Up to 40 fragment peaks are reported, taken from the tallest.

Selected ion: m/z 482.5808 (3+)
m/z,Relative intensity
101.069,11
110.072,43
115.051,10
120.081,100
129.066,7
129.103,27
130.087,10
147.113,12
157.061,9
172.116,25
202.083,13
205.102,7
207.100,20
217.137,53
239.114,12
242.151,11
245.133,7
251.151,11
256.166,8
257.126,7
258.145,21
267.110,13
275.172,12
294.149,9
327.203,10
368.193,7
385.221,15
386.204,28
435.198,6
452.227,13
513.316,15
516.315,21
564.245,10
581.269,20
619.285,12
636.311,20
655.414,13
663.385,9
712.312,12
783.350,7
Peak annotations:
147.113,y1
275.172,y2
516.315,y4
663.385,y5
202.083,b2
452.227,b4
581.269,b5
712.312,b6
783.350,b7
129.103,y1-H2O
130.087,y1-NH3
258.145,y2-NH3
385.221,y3-H2O
386.204,y3-NH3
435.198,b4-NH3
564.245,b5-NH3
239.114,HE-CO internal
242.151,LQ internal
251.151,IH internal
257.126,QQ internal
267.110,HE internal
110.072,imm H
120.081,imm F
Hits: {"SNIHEMAFLQQK": "99%"}
Formula: C63H100N18O19S
Intensity explained: 64%
From protein: 8-amino-7-ketopelargonate synthase (HMPREF9195_00876, A0AA87NRD8)
Location: 2-13
Neutral mass: 1444.721 Da

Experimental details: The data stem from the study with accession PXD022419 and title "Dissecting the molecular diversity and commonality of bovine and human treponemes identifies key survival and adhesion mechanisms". Sample details: material: cell pellet. Protein digestion was performed with trypsin. Data were collected on Q Exactive.